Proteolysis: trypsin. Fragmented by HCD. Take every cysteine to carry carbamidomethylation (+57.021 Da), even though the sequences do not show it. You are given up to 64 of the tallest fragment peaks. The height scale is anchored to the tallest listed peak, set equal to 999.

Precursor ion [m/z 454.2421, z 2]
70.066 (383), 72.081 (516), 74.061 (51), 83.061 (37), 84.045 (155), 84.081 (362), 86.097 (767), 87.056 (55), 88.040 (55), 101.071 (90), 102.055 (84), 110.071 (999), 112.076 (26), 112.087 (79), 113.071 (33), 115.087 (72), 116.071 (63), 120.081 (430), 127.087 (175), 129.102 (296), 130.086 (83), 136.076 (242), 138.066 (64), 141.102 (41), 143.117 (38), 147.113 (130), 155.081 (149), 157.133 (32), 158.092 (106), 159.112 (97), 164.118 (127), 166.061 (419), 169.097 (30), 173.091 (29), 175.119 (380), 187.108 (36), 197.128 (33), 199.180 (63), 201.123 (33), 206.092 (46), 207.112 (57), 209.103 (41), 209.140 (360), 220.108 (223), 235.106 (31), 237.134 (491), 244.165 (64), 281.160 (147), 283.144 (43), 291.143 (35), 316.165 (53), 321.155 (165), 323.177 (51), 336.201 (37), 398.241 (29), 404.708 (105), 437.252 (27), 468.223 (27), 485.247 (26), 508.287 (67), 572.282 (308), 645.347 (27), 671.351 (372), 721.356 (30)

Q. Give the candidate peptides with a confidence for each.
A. VHVSFYR [very high]

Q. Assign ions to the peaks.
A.
72.081: imm(V)
110.071: imm(H)
112.087: imm(R-17)
120.081: imm(F)
136.076: imm(Y)
158.092: y(1)-17
159.112: int VS-28
169.097: int VS-18
175.119: y(1)
187.108: int VS
207.112: int SF-28
209.140: a(2)
235.106: int SF
237.134: b(2)
321.155: y(2)-17
336.201: b(3)
404.708: y(6)^2+
468.223: y(3)-17
485.247: y(3)
572.282: y(4)
671.351: y(5)

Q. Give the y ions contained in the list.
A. y1, y3, y4, y5 and y6.

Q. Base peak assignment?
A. m/z 110.071 corresponds to imm(H), i.e. the immonium ion of histidine.

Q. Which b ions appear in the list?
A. b2 and b3.